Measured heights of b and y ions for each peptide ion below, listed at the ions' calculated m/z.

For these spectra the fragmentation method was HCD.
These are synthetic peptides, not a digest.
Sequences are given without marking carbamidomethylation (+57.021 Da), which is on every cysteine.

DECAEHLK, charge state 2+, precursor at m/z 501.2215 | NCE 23
147.113 15 y1
245.077 54 b2
260.197 20 y2
379.187 79 y6²⁺
397.256 6 y3
405.107 20 b3
443.708 40 y7²⁺
476.145 7 b4
526.298 14 y4
597.336 41 y5
742.246 15 b6
757.366 100 y6
855.330 30 b7

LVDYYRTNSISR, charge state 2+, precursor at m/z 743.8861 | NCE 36
175.119 31 y1
213.160 17 b2
262.151 5 y2
328.187 26 b3
375.235 3 y3
417.233 4 y7²⁺
462.267 5 y4
491.250 1 b4
498.765 5 y8²⁺
576.310 8 y5
580.296 100 y9²⁺
637.810 10 y10²⁺
677.358 21 y6
687.344 4 y11²⁺
810.414 4 b6
1025.505 4 b8
1112.537 9 b9
1225.621 4 b10
1312.653 5 b11

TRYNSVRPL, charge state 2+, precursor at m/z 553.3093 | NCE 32
229.155 50 y2
258.156 12 b2
439.236 100 b7²⁺
484.324 8 y4
502.785 7 y8²⁺
571.356 10 y5
622.294 13 b5
685.399 16 y6
721.363 12 b6
848.462 53 y7

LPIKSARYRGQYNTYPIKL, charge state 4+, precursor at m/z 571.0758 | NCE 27
132.102 30 y1
211.144 9 b2
260.197 28 y2
470.334 14 y4
506.279 13 y8²⁺
516.620 4 b13³⁺
550.302 30 b14³⁺
604.657 38 b15³⁺
610.660 4 y15³⁺
637.008 27 b16³⁺
653.358 10 y16³⁺
674.702 19 b17³⁺
691.053 28 y17³⁺
717.401 4 b18³⁺
723.404 100 y18³⁺
774.426 4 b13²⁺
824.950 11 b14²⁺
906.481 49 b15²⁺
955.008 19 b16²⁺
1011.550 7 b17²⁺
1011.551 7 y8

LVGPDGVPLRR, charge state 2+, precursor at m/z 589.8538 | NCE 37
175.119 75 y1
213.160 13 b2
270.181 4 b3
349.227 100 y6²⁺
455.267 15 y8²⁺
483.778 68 y9²⁺
533.312 25 y10²⁺
541.357 40 y4
697.447 22 y6
735.404 4 b8
812.474 3 y7
909.526 6 y8
966.548 12 y9
1004.589 4 b10

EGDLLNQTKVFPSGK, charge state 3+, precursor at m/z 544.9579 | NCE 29
147.113 20 y1
187.071 3 b2
204.134 7 y2
291.166 5 y3
302.098 4 b3
381.729 3 y7²⁺
388.219 34 y4
432.253 5 y8²⁺
496.282 11 y9²⁺
528.266 5 b5
535.287 22 y5
553.304 100 y10²⁺
609.846 80 y11²⁺
634.356 15 y6
666.388 14 y12²⁺
715.370 4 b13²⁺
723.901 11 y13²⁺
762.451 4 y7
863.499 12 y8
991.557 3 y9
1105.600 2 y10

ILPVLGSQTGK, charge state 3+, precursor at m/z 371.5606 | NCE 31
147.113 41 y1
204.134 48 y2
227.175 90 b2
305.182 89 y3
324.228 12 b3
433.241 19 y4
443.753 10 y9²⁺
520.273 9 y5
577.294 51 y6
690.378 100 y7
789.446 22 y8

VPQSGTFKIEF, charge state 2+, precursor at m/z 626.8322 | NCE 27
166.086 7 y1
197.128 7 b2
295.129 4 y2
325.187 3 b3
408.213 2 y3
412.219 3 b4
421.226 2 y7²⁺
423.229 1 b8²⁺
464.742 1 y8²⁺
469.241 1 b5
479.771 3 b9²⁺
528.772 2 y9²⁺
536.308 3 y4
544.293 13 b10²⁺
570.288 2 b6
577.298 100 y10²⁺
683.376 3 y5
717.357 5 b7
784.424 2 y6
841.445 7 y7
845.452 8 b8
928.477 18 y8
958.536 9 b9
1056.536 10 y9
1087.578 3 b10
1153.589 4 y10

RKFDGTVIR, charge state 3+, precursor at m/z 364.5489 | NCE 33
143.105 2 b2²⁺
144.605 1 y2²⁺
175.119 82 y1
194.139 2 y3²⁺
216.640 7 b3²⁺
244.663 1 y4²⁺
274.153 15 b4²⁺
285.203 25 b2
288.203 100 y2
302.664 6 b5²⁺
330.687 6 y6²⁺
353.188 1 b6²⁺
387.271 90 y3
432.272 25 b3
459.264 1 b8²⁺
468.269 1 y8²⁺
488.319 27 y4
545.341 42 y5
547.299 17 b4
604.320 9 b5
660.367 12 y6
705.368 4 b6
804.436 1 b7
807.436 1 y7

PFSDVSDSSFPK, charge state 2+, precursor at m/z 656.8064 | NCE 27
147.113 5 y1
244.166 55 y2
245.128 75 b2
332.160 21 b3
391.234 8 y3
447.187 33 b4
478.266 3 y4
546.256 16 b5
565.298 17 y5
608.280 5 y11²⁺
633.288 4 b6
680.325 8 y6
748.315 7 b7
767.357 46 y7
835.347 2 b8
866.425 18 y8
922.379 2 b9
981.452 18 y9
1068.484 100 y10
1215.553 32 y11